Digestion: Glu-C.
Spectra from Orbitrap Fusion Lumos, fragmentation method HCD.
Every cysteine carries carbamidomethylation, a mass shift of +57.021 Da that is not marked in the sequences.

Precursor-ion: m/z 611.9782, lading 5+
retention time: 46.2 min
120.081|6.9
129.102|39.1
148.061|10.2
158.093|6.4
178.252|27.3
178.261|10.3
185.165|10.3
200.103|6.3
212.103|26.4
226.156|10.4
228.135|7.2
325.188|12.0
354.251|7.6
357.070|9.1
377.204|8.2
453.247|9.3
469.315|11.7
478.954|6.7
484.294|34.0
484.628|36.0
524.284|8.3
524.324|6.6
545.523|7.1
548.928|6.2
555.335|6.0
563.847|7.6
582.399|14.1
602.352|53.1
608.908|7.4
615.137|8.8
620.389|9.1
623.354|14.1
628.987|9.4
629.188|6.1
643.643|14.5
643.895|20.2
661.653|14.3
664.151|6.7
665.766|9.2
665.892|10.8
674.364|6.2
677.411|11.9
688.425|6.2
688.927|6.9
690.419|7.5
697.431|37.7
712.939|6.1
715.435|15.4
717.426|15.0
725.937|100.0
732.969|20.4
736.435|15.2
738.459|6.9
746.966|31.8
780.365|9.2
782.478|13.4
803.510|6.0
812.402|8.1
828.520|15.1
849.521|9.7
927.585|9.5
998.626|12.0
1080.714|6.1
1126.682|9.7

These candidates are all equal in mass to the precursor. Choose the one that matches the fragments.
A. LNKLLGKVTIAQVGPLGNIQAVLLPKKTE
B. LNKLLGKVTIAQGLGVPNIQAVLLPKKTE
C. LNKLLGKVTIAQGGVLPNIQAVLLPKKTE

The answer is C. Match counts for b and y ions: 15 for A, 18 for B and 21 for C.

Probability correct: 99%
Annotation:
- y1, 148.061
- int. AQ, 200.103
- int. PN, 212.103
- b4-H2O(2+), 226.156
- b2, 228.135
- int. LPN, 325.188
- int. PKK, 354.251
- y3, 377.204
- int. PNIQ, 453.247
- b4, 469.315
- y13(3+), 484.294
- y13(3+) M+1, 484.628
- int. PNIQA, 524.284
- y10-NH3(2+), 555.335
- y10(2+), 563.847
- b5, 582.399
- y5, 602.352
- y11(2+), 620.389
- int. PNIQAV, 623.354
- y12(2+), 677.411
- b14-H2O(2+), 688.425
- b14-H2O(2+) M+1, 688.927
- b14(2+), 697.431
- y6, 715.435
- y13-NH3(2+), 717.426
- y13(2+), 725.937
- b15-NH3(2+), 738.459
- b15(2+), 746.966
- y14(2+), 782.478
- b16(2+), 803.510
- y7, 828.520
- y8, 927.585
- y9, 998.626
- b10, 1080.714
- y10, 1126.682